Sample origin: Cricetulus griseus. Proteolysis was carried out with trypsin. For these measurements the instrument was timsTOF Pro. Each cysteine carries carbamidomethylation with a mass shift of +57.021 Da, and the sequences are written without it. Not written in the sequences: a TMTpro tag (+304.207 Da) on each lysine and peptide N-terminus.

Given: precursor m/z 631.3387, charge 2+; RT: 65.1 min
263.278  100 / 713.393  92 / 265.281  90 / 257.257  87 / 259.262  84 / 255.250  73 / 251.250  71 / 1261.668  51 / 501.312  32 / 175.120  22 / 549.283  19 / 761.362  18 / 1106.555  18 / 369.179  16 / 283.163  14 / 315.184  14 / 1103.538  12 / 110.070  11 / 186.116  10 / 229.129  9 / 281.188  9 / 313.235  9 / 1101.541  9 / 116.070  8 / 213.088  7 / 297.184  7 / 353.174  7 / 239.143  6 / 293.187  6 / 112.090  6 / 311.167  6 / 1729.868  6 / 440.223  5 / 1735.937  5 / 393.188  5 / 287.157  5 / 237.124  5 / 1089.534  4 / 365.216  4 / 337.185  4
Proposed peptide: EDPDLNVR
Probability: 0.30
Peak labels: 175.120 (y1) | 501.312 (y4) | 549.283 (b2) | 713.393 (y6) | 761.362 (b4) | 1261.668 (p)